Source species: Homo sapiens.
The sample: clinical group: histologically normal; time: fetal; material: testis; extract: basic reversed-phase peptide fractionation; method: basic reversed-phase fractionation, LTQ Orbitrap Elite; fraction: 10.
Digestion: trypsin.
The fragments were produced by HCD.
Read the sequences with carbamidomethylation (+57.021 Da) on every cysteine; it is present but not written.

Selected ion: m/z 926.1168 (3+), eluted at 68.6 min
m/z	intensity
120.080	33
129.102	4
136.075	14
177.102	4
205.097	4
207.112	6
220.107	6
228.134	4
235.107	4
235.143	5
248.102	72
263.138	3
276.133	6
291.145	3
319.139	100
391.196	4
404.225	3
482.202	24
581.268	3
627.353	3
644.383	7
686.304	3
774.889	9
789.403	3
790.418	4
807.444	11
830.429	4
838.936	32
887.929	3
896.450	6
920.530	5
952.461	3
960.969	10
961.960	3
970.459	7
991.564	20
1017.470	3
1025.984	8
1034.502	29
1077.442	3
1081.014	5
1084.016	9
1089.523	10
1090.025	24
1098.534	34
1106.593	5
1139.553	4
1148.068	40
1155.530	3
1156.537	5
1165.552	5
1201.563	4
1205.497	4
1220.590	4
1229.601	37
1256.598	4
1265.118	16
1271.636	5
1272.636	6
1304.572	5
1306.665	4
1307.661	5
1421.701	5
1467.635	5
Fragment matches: 644.383 is y(5) | 807.444 is y(6) +Y | 404.225 is y(6) 2+ | 920.530 is y(7) +L | 991.564 is y(8) +A | 1106.593 is y(9) +D | 1306.665 is y(11) +AE | 1421.701 is y(12) +D | 789.403 is y(13) 2+ +R | 838.936 is y(14) 2+ +V | 896.450 is y(15) 2+ +D | 960.969 is y(16) 2+ +E | 1034.502 is y(17) 2+ +F | 1098.534 is y(18) 2+ +Q | 1148.068 is y(19) 2+ +V | 1229.601 is y(20) 2+ +Y | 1265.118 is y(21) 2+ +A | 248.102 is b(2) +[Carbamyl]-GF | 319.139 is b(3) +A | 482.202 is b(4) +Y | 581.268 is b(5) +V | 129.102 is y(1)-H2O | 627.353 is y(5)-NH3 | 790.418 is y(6)-NH3 | 830.429 is y(14)-NH3 2+ | 887.929 is y(15)-NH3 2+ | 952.461 is y(16)-NH3 2+ | 1025.984 is y(17)-NH3 2+ | 1089.523 is y(18)-H2O 2+ | 1090.025 is y(18)-NH3 2+ | 1139.553 is y(19)-NH3 2+ | 1220.590 is y(20)-H2O 2+ | 1256.598 is y(21)-NH3 2+ | 220.107 is a(2) | 291.145 is a(3) | 207.112 is internal-AY-CO | 228.134 is internal-VQ | 235.107 is internal-AY | 235.143 is internal-YV-CO | 263.138 is internal-YV | 276.133 is internal-QF | 391.196 is internal-YVQ | 120.080 is imm. F | 136.075 is imm. Y | 1307.661 is y(11) M+1
Top candidate: [Carbamyl]-GFAYVQFEDVRDAEDALYNLNRK
ID confidence: 0.99
Modified residues: carbamylation on the N-terminus
Calculated mass: 2775.3253 Da
Mass error: +1.2 ppm
Share of listed intensity explained: 88%
From protein: Serine/arginine-rich splicing factor 12 (SRSF12, Q8WXF0)
Protein positions: 52-74
Stretches of unproven order: G1-F2, A13-E14, N19-K23